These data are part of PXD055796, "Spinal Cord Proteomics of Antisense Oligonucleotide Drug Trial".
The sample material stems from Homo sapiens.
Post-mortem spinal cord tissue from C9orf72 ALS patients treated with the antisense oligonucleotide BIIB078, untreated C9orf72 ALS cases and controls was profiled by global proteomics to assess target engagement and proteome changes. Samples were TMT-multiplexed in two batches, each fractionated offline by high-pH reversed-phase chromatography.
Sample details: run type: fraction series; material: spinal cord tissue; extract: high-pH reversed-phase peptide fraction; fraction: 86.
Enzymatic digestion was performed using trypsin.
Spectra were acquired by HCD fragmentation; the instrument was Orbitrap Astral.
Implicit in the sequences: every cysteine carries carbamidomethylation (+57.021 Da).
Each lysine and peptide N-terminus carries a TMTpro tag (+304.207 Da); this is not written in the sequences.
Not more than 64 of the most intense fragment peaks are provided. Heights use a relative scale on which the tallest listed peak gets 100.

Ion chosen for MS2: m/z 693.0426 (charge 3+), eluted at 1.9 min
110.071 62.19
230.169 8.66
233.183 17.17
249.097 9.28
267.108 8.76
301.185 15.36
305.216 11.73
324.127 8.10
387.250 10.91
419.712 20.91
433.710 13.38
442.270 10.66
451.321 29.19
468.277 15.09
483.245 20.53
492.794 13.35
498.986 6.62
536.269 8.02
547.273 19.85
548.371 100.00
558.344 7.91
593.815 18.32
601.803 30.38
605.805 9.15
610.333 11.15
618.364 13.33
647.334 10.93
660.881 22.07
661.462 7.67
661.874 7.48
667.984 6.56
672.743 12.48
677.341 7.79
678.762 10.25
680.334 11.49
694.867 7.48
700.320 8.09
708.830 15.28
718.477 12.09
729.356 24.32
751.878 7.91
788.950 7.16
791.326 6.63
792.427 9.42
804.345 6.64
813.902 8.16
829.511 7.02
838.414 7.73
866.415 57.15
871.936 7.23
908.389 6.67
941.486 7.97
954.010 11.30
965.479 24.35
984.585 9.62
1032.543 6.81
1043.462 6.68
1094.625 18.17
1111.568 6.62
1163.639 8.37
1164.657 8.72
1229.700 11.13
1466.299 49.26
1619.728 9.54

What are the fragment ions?
451.32 (y1), 548.37 (y2), 661.46 (y3), 718.48 (y4), 984.59 (y6), 492.79 (y6 2+), 468.28 (b1), 729.36 (b3), 866.42 (b4), 433.71 (b4 2+), 965.48 (b5), 483.25 (b5 2+), 547.27 (b6 2+), 680.33 (b8 2+), 708.83 (b9 2+), 813.90 (b11 2+), 829.51 (y5-H2O), 1094.63 (y7-H2O), 700.32 (b9-NH3 2+), 838.41 (a4), 249.10 (internal-HE-H2O), 267.11 (internal-HE), 324.13 (internal-HEG), 110.07 (immonium H), 305.22 (whole tag)

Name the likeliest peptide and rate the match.
YTCHVQHEGLPK
Conf.: 0.99

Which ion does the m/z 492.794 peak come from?
The annotation at m/z 492.794 is y6 2+, which stands for the last 6 residues (HEGLPK), charge 2+.

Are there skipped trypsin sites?
Count: 0.

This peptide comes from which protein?
HLA class I histocompatibility antigen, A alpha chain (HLA-A, P04439), residues 281 to 292; the same sequence is also encoded elsewhere (other genes: 1).